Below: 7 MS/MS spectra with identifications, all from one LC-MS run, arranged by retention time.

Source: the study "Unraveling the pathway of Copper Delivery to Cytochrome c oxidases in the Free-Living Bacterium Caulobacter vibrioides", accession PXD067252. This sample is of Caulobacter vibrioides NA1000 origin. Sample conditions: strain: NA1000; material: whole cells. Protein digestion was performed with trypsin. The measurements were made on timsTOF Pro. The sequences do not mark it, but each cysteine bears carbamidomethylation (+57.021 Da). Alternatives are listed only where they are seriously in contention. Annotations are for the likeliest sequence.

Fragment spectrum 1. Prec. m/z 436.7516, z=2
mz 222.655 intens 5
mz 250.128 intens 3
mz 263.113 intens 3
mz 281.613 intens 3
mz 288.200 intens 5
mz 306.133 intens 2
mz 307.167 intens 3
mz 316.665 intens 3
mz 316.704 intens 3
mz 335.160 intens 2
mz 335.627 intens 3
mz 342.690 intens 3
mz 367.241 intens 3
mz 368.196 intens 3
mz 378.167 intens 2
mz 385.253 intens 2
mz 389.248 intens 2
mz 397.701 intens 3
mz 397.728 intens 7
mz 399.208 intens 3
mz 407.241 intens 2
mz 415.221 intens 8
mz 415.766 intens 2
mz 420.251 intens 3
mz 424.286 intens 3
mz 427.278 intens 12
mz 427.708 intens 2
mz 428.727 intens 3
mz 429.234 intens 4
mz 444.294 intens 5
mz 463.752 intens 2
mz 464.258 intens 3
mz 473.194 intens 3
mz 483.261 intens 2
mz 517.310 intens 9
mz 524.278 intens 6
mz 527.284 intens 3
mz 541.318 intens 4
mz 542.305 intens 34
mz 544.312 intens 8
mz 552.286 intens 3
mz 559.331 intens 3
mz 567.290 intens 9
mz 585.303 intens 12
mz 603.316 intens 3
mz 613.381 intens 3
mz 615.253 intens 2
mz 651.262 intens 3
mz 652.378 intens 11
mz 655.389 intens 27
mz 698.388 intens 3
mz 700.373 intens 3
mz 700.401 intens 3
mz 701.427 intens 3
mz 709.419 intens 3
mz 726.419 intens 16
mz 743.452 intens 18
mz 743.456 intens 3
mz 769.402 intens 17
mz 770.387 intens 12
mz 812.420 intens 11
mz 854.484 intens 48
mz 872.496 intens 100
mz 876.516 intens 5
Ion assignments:
288.200,y2
427.278,y3-NH3
541.318,y4-H2O
542.305,y4-NH3
559.331,y4
567.290,b5-H2O
585.303,b5
655.389,y5-NH3
698.388,b6
726.419,y6-NH3
743.452,y6
872.496,prec
Rank 1: EALDRLR
Estimated confidence: 0.85
Other contenders: other [0.15]
Modifications: none | Error: +1.2 ppm | Cleavages seen: 4 of 6 | Observed mass: 871.489 Da

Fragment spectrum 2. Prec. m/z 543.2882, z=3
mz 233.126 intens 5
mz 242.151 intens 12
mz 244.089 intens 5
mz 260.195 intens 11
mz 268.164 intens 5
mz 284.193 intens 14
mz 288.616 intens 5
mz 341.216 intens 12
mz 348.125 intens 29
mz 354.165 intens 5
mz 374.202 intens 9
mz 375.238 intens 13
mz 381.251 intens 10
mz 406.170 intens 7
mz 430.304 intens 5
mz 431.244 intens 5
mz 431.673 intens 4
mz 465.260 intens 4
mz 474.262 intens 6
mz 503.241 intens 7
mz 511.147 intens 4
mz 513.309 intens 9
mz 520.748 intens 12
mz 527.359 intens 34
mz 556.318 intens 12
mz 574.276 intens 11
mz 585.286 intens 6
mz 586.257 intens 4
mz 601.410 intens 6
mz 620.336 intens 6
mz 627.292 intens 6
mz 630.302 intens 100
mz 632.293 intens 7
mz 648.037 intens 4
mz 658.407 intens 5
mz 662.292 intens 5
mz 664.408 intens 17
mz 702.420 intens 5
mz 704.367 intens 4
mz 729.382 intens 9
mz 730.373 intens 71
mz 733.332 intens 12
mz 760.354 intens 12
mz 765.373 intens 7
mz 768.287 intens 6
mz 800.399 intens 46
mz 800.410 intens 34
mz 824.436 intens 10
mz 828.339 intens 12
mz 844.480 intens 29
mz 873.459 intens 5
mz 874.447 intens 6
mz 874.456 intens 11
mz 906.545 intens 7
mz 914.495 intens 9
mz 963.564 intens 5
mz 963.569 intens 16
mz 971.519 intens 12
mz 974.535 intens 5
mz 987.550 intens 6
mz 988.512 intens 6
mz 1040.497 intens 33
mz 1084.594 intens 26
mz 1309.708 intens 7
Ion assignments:
260.195,y2
430.304,y4
527.359,y5
620.336,y11^2
664.408,y6
729.382,y13^2
906.545,y8
963.564,y9
Rank 1: AVM[Oxidation]AEFGEIHPAVLK
Estimated confidence: 0.90
Modifications: oxidation on M3 | Error: -0.7 ppm | Cleavages seen: 8 of 14 | Observed mass: 1626.843 Da

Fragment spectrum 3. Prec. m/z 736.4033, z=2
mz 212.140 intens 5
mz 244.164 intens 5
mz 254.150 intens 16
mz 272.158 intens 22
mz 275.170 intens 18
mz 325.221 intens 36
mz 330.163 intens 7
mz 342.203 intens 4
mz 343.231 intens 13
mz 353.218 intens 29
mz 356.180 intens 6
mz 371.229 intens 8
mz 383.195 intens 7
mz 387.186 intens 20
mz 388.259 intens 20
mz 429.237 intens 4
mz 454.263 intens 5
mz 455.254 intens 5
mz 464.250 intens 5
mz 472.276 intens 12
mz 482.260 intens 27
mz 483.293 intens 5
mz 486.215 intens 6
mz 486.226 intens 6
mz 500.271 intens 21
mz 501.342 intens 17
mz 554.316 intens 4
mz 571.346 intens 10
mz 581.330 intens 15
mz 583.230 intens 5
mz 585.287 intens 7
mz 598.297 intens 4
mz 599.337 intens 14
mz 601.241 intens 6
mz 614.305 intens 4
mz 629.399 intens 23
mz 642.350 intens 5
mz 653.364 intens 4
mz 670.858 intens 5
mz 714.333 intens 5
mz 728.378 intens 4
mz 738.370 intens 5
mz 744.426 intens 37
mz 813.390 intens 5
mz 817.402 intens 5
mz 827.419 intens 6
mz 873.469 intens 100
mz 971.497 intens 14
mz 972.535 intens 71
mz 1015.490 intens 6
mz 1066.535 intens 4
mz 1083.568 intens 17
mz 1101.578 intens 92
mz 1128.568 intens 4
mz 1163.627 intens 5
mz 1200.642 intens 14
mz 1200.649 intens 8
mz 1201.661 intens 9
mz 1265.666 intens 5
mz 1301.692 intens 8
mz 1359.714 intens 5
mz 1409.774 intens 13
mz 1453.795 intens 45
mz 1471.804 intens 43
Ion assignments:
244.164,a3
254.150,b3-H2O
272.158,b3
275.170,y3
330.163,int. TVE
343.231,a4
353.218,b4-H2O
371.229,b4
387.186,int. GTVE
388.259,y4
429.237,int. TVEV
472.276,a5
482.260,b5-H2O
500.271,b5
501.342,y5
571.346,a6
581.330,b6-H2O
599.337,b6
629.399,y6
642.350,y12-H2O^2
670.858,y13-H2O^2
728.378,b7
744.426,y7
873.469,y8
972.535,y9
1066.535,b10-H2O
1083.568,y10-H2O
1101.578,y10
1200.649,y11
1201.661,y11 13C
1301.692,y12
1471.804,prec
Rank 1: LGTVEVEDQLLGAK
Estimated confidence: 0.99
Modifications: none | Error: -0.6 ppm | Cleavages seen: 10 of 13 | Observed mass: 1470.792 Da

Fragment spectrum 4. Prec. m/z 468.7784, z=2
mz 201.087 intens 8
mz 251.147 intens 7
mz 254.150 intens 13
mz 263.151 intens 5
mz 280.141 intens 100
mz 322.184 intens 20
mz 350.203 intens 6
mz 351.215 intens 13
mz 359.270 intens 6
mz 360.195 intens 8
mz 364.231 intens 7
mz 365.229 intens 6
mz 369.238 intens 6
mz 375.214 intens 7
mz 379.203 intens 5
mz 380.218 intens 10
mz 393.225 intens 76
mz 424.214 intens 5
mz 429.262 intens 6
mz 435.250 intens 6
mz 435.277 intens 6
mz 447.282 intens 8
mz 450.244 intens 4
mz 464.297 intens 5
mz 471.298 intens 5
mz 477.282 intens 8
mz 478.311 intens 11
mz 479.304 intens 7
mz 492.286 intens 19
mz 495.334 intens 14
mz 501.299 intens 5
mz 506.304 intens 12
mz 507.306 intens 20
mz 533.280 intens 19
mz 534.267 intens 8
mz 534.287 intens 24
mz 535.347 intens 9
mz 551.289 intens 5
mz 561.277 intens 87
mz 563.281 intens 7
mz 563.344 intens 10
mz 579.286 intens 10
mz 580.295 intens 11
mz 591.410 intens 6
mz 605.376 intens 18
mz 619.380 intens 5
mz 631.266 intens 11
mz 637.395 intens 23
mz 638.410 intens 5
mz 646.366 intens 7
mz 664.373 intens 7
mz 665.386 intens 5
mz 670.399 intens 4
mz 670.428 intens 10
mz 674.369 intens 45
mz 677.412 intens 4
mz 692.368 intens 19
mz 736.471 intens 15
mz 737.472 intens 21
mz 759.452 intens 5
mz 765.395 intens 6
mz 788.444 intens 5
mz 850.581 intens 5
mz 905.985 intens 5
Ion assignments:
201.087,b2
280.141,int. AAH
322.184,int. AHI
364.231,int. HIL
393.225,int. AAHI
424.214,b5-H2O
495.334,y4
551.289,a6
561.277,b6-H2O
579.286,b6
637.395,y6
664.373,a7
674.369,b7-H2O
692.368,b7
736.471,y7
Rank 1: EAVAAHILL
Estimated confidence: 0.99
Modifications: none | Error: -1.9 ppm | Cleavages seen: 5 of 8 | Observed mass: 935.542 Da

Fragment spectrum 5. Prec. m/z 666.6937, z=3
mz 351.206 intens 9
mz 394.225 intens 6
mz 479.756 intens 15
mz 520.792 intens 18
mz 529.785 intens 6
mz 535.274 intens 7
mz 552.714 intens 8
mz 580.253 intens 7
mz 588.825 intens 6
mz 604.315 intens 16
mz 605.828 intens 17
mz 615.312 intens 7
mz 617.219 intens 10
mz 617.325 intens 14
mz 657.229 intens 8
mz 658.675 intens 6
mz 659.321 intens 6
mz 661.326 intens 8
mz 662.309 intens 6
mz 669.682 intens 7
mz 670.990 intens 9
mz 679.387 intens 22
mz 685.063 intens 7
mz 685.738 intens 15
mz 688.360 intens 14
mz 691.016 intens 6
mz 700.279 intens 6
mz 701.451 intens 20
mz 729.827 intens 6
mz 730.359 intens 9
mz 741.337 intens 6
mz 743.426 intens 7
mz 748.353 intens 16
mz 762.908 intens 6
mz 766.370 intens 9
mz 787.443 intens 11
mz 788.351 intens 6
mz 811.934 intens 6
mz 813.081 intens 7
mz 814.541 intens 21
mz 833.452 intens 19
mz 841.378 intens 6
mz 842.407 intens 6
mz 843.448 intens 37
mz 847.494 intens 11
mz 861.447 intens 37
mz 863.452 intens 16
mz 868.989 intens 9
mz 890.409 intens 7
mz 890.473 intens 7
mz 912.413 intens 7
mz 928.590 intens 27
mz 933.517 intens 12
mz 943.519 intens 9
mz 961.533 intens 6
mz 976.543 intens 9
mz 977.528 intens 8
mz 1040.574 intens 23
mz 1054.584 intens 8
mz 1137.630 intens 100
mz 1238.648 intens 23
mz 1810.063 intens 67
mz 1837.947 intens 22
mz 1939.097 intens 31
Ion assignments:
351.206,int. PPVG
394.225,y7^2
479.756,b10^2
520.792,y10^2
604.315,b6
617.325,y5
661.326,b7
688.360,y6
730.359,b8-H2O
748.353,b8
787.443,y7
833.452,y17^2
843.448,b9-H2O
861.447,b9
943.519,y9
1040.574,y10
1137.630,y11
Rank 1: KGFAEAGSLPPVGVADVVER
Estimated confidence: 0.99
Modifications: none | Error: +0.5 ppm | Cleavages seen: 10 of 19 | Observed mass: 1997.059 Da

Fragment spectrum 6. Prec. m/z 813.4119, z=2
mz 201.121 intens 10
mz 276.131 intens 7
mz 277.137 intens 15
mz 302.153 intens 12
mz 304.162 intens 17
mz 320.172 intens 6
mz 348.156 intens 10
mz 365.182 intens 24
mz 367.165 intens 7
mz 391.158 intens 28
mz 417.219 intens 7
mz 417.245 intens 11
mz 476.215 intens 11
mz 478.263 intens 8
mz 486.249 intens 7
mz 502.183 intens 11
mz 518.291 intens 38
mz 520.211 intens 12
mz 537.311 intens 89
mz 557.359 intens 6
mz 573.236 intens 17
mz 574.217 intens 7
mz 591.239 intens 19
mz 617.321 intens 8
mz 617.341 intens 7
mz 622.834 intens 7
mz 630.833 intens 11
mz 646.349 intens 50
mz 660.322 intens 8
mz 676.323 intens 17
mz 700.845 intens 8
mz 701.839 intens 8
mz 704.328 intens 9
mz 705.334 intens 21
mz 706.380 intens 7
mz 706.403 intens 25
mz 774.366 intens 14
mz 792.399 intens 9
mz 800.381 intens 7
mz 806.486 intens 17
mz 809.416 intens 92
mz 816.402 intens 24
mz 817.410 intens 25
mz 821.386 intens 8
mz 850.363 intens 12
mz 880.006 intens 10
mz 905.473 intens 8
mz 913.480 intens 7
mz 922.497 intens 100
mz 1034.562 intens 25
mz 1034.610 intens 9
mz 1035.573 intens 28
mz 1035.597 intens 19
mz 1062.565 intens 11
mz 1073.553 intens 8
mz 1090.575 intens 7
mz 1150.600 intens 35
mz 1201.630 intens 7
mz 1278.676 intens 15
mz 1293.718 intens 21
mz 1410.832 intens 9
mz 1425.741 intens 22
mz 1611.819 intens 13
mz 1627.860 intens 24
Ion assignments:
304.162,y2
348.156,b3
417.245,y3
476.215,b4
518.291,y4
573.236,b5-H2O
574.217,b5-NH3
591.239,b5
630.833,y10-H2O^2
646.349,y5
704.328,b6
792.399,y6-NH3
800.381,b7-NH3
809.416,y6
817.410,b7
905.473,y7-NH3
922.497,y7
1035.573,y8
1150.600,y9
1278.676,y10
1425.741,y11
Rank 1: AEFQDLLYQTIER
Estimated confidence: 0.99
Modifications: none | Error: -0.3 ppm | Cleavages seen: 10 of 12 | Observed mass: 1624.809 Da

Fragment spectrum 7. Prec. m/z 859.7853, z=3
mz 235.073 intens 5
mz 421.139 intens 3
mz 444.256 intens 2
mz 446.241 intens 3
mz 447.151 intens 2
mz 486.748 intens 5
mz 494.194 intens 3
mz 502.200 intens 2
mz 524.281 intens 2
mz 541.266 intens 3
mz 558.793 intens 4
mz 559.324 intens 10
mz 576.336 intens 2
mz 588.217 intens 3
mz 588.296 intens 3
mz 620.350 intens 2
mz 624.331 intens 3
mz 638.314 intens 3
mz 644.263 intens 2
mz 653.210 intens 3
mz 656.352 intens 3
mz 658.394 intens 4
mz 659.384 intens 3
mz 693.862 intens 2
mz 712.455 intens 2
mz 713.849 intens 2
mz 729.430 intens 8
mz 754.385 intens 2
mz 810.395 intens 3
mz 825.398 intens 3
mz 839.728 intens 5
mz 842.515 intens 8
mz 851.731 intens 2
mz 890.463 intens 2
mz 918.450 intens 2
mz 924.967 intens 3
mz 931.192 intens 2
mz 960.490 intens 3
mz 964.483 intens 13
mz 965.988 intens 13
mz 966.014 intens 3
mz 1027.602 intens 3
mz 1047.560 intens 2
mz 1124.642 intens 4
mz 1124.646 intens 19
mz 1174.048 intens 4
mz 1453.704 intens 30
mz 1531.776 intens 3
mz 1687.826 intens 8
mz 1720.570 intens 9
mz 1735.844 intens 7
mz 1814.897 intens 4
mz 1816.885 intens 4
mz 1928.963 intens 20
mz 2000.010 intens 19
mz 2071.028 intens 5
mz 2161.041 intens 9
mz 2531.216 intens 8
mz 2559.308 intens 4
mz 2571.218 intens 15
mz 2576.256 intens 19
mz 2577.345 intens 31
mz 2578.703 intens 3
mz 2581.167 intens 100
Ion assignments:
446.241,y4
524.281,b10^2
558.793,b11-H2O^2
559.324,y5
576.336,b5
620.350,y12^2
658.394,y6
693.862,y13^2
729.430,y7
842.515,y8
924.967,b18^2
960.490,b19^2
1027.602,y10
1047.560,b10
1124.642,y11
1453.704,b14
1735.844,b17
2577.345,prec
Rank 1: KHPNVEALASSGFDPNALAVLAEAR
Estimated confidence: 0.90
Modifications: none | Error: -0.2 ppm | Cleavages seen: 11 of 24 | Observed mass: 2576.334 Da